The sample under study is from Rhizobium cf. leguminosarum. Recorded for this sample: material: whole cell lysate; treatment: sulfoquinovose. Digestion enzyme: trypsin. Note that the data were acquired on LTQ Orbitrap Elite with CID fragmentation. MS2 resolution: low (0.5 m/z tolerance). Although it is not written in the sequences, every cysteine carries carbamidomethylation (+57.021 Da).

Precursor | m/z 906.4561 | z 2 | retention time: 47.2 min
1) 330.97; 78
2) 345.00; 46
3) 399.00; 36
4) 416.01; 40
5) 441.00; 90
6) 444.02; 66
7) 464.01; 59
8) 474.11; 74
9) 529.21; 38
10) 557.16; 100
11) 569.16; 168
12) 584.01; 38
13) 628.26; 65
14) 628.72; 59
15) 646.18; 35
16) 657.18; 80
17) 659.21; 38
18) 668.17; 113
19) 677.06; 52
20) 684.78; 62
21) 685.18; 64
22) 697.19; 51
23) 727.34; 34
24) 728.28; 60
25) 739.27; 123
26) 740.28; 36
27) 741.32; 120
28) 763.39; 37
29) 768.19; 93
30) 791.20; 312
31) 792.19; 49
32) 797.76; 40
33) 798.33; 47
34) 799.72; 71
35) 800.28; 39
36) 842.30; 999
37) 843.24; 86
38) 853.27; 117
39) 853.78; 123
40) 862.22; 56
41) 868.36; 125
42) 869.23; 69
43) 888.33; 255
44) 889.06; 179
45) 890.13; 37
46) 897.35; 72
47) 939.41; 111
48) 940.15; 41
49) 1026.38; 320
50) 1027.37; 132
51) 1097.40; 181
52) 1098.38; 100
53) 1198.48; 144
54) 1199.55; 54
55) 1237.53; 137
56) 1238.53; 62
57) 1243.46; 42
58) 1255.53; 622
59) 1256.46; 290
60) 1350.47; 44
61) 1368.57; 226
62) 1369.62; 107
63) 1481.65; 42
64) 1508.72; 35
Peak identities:
* 441.00 = y3 +HER
* 569.16 = y4 +Q
* 668.17 = y5 +V
* 739.27 = y6 +A
* 868.36 = y7 +E
* 939.41 = y8 +A
* 1026.38 = y9 +S
* 1097.40 = y10 +A
* 1198.48 = y11 +T
* 1255.53 = y12 +G
* 628.26 = y12^2
* 1368.57 = y13 +I
* 684.78 = y13^2
* 1481.65 = y14 +L
* 741.32 = y14^2
* 797.76 = y15^2 +L
* 330.97 = b3 +GCL
* 444.02 = b4 +L
* 557.16 = b5 +I
* 1243.46 = b13
* 1508.72 = b15 +QH
* 1237.53 = y12-H2O
* 1350.47 = y13-H2O
* 697.19 = b7-H2O
* 529.21 = a5
* 897.35 = precursor-H2O^2
* 740.28 = y6 13C
* 869.23 = y7 13C
* 1027.37 = y9 13C
* 1098.38 = y10 13C
* 1199.55 = y11 13C
* 1256.46 = y12 13C
* 1369.62 = y13 13C
Best hit: GCLLIGTASAEAVQHER (confident, 99%)
Calculated mass: 1810.8996 Da
Mass error: -1.1 ppm
Intensity explained: 55%
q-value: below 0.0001
Measured neutral mass: 1810.898 Da
Residues whose order the peaks leave open: G1-C2, E16-R17